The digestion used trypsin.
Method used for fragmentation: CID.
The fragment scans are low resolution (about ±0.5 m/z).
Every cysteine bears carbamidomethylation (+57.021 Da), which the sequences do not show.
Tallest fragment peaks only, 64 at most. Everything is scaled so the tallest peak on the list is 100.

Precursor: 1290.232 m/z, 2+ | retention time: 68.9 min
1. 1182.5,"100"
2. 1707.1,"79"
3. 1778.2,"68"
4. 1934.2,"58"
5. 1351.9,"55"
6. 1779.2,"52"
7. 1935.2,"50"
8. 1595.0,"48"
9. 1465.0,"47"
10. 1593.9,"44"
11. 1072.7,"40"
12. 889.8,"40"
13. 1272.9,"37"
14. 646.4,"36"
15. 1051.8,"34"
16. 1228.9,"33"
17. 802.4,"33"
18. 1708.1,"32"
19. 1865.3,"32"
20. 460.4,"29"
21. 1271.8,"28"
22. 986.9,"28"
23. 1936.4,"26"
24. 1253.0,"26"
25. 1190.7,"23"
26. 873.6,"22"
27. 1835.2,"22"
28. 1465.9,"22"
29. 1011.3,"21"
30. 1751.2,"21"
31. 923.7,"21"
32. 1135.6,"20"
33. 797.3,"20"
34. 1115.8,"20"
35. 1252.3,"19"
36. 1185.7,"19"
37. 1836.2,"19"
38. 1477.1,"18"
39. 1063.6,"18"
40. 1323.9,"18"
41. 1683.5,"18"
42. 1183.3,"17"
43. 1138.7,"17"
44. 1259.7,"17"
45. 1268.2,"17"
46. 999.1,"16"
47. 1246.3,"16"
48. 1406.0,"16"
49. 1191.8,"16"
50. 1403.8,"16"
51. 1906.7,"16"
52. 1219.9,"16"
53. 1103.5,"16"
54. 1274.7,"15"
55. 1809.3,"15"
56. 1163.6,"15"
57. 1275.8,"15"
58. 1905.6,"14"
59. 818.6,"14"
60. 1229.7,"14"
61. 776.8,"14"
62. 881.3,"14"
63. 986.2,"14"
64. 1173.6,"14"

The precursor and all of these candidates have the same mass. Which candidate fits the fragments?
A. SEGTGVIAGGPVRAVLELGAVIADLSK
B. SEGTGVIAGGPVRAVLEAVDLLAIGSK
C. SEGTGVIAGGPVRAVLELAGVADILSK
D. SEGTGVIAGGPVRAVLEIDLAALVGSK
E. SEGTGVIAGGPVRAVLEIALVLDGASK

C.

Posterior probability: 90%
Assigned peaks:
1182.5,y25++
1707.1,b18
1778.2,b19
1934.2,b21
1351.9,b15
1779.2,b19 isotope
1935.2,b21 isotope
1595.0,b17 isotope
1465.0,b16
1593.9,b17
889.8,b19++
646.4,y6
1228.9,y12
802.4,y8
1708.1,b18 isotope
1865.3,y19
460.4,y4
986.9,y10
1253.0,b14
873.6,y9
1835.2,b20
1465.9,b16 isotope
1751.2,y17
1115.8,y11
1836.2,b20 isotope
1323.9,a15
1103.5,y23++